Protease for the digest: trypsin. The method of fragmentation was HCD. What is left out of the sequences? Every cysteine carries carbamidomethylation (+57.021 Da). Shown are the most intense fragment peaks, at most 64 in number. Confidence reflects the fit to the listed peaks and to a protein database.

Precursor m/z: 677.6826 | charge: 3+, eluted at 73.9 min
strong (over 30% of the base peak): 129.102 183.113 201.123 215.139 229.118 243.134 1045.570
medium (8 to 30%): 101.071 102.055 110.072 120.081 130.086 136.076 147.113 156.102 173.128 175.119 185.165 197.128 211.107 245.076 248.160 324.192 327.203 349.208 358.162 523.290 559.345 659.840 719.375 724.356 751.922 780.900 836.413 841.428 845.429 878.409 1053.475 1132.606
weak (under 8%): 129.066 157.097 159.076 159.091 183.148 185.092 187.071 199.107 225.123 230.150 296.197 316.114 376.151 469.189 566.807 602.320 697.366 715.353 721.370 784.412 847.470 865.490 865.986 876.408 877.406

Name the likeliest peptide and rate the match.
EVIEIEDASPTKCPITTK
Certainty: very high, 99%

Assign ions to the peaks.
y1 +K 147.113 | y2 +T 248.160 | y3 +T 349.208 | y5 +PI 559.345 | y6 +C 719.375 | y7 +K 847.470 | y9 +PT 1045.570 | y9++ 523.290 | y10 +S 1132.606 | y10++ 566.807 | y11++ +A 602.320 | y12++ +D 659.840 | y13++ +E 724.356 | y14++ +I 780.900 | y15++ +E 845.429 | b2 +EV 229.118 | y1-H2O 129.102 | y1-NH3 130.086 | y2-H2O 230.150 | y13-H2O++ 715.353 | y15-H2O++ 836.413 | b2-H2O 211.107 | b3-H2O 324.192 | a1 102.055 | a2 201.123 | internal-SP-CO 157.097 | internal-AS 159.076 | internal-SP 185.092 | internal-DA 187.071 | internal-IT-H2O 197.128 | internal-PT 199.107 | internal-IT 215.139 | internal-IE-H2O 225.123 | internal-IE 243.134 | internal-ED 245.076 | internal-EDA 316.114 | internal-PTK 327.203 | internal-IED 358.162 | internal-PTKCPI 697.366

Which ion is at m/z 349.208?
m/z 349.208 = y3; the last 3 residues (TTK), charge 1+.

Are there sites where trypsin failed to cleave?
1 found, after K12.

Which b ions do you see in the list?
b2.